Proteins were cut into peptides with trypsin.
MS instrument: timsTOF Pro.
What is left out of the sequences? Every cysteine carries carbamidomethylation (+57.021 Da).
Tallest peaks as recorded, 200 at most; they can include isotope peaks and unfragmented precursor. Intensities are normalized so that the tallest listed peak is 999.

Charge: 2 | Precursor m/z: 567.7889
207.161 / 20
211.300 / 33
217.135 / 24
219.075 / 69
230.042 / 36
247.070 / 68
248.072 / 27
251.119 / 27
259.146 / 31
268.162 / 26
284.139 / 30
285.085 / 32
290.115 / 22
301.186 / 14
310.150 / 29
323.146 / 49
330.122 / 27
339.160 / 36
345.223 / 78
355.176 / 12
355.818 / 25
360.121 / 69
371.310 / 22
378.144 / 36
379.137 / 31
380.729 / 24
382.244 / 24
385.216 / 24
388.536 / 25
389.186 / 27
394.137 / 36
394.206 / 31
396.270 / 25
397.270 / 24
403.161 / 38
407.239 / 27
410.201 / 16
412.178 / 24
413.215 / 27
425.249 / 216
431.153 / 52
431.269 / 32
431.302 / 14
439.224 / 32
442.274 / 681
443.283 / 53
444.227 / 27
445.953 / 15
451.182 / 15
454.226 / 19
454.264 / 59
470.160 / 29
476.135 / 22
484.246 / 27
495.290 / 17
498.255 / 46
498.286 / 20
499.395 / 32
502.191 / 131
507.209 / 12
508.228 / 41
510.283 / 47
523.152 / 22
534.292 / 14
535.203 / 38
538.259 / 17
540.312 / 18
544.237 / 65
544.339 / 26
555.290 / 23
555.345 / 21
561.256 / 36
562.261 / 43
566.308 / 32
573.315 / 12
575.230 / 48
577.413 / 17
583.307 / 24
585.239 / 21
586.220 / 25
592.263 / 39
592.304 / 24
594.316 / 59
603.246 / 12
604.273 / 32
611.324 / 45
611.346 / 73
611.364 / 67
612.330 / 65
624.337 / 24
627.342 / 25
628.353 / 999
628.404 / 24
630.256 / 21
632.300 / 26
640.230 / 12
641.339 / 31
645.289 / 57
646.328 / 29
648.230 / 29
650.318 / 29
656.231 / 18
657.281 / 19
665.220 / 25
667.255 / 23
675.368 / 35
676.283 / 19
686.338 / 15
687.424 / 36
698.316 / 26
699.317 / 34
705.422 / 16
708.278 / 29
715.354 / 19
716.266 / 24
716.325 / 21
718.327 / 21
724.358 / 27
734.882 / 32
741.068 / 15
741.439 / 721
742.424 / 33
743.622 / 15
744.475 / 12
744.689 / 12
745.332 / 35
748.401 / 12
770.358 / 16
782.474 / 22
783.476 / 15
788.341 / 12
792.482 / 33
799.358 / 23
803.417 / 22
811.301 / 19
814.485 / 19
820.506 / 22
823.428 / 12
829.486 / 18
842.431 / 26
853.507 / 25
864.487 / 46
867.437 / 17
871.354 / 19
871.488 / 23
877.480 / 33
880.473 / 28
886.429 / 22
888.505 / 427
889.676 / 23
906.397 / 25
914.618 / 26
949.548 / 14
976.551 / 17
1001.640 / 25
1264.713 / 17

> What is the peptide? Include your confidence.
DMFLWPAVR, confident

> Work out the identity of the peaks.
m/z 345.223: y3 +AVR
m/z 442.274: y4 +P
m/z 628.353: y5 +W
m/z 741.439: y6 +L
m/z 888.505: y7 +F
m/z 510.283: y8++ +M
m/z 247.070: b2 +DM
m/z 394.137: b3 +F
m/z 425.249: y4-NH3
m/z 611.324: y5-NH3
m/z 871.488: y7-NH3
m/z 219.075: a2
m/z 268.162: int PAV
m/z 284.139: int WP
m/z 355.176: int WPA
m/z 248.072: b2 isotope